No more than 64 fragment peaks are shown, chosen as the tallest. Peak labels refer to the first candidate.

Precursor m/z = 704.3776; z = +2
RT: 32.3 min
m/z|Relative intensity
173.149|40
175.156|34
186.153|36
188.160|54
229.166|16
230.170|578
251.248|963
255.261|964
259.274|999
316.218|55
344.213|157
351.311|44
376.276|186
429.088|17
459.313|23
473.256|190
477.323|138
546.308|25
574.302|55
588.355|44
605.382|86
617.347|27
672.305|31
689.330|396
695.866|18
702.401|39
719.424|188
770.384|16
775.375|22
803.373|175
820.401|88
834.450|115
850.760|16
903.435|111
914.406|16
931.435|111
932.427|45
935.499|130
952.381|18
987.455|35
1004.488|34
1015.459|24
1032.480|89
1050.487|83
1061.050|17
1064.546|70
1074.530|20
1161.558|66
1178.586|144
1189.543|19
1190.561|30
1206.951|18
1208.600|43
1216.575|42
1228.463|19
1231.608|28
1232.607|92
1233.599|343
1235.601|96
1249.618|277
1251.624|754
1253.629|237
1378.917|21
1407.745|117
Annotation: 230.170 intact tag, 316.218 a1, 344.213 b1, 376.276 y1, 459.313 y2-H2O, 473.256 b2, 477.323 y2, 546.308 a3, 574.302 b3, 588.355 y3-NH3, 605.382 y3, 672.305 b4-NH3, 689.330 b4, 695.866 parent-NH3 2+, 702.401 y4-NH3, 719.424 y4, 775.375 a5, 803.373 b5, 834.450 y5, 903.435 a6, 914.406 b6-NH3, 931.435 b6, 935.499 y6, 1004.488 a7, 1015.459 b7-NH3, 1032.480 b7, 1064.546 y7, 1407.745 parent
Proposed peptides:
1) (+229.16)-NETDNQTK(+229.16) - secure, 99%
Modified residues: a TMT 6/10/11-plex tag on the N-terminus and a TMT 6/10/11-plex tag on K8; Formula: C52[13C]8H100N14[15N]2O22; Monoisotopic mass: 1406.7407 Da; Precursor error: -0.0 ppm; Matched intensity: 36%; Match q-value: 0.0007; Protein: Tektin (MGAL_10B039022, A0A8B6CY60); Protein positions: 46-53; Order taken from the database: none

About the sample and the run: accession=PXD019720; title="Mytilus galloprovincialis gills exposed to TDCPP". The sample was taken from Mytilus galloprovincialis. Conditions of this sample: run type: fraction series; material: gills; mixed conditions: control, solvent control (acetone) and TDCPP 10 µg/L at 7 and 28 days; extract: high pH reversed-phase peptide fraction; fraction: fraction 1. The protease here was trypsin. The instrument used was LTQ Orbitrap Elite.